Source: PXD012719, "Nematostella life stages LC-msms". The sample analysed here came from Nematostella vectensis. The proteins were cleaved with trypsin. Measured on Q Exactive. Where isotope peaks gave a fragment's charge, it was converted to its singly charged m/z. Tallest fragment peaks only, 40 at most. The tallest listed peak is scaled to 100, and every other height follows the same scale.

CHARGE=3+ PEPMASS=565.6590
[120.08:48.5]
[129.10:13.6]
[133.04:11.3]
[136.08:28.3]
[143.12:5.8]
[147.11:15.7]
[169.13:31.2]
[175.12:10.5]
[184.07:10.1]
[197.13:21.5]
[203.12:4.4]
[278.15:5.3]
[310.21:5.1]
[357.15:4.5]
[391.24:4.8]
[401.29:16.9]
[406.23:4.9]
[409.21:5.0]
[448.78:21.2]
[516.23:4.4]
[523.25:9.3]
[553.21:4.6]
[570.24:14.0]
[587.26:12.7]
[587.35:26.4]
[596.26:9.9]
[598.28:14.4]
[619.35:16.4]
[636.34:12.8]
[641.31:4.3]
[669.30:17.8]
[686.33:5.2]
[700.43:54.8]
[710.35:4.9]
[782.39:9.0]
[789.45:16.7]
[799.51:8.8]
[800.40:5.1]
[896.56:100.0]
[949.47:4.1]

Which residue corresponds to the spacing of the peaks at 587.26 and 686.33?
Spacing 99.07 -> valine (V), residue mass 99.07.

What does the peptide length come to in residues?
Peptide length = 16 residues.

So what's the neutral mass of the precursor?
1693.955 Da, i.e. (m/z − 1.00728) × 3.

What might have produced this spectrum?
MVGNNAVIPVLADILR [99%]

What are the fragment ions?
169.13: internal PV-CO, 175.12: y1, 197.13: internal PV, 203.12: a2, 310.21: internal VIP, 357.15: internal GNNA, 401.29: y3, 448.78: y8++, 516.23: b5, 570.24: b6-NH3, 587.26: b6, 587.35: y5, 669.30: b7-NH3, 686.33: b7, 700.43: y6, 782.39: b8-NH3, 896.56: y8

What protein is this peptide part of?
V-type proton ATPase subunit H (NEMVEDRAFT_v1g164874, A7S0D1), residues 236 to 251.

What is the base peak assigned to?
m/z 896.56 = y8; the last 8 residues (PVLADILR), charge 1+.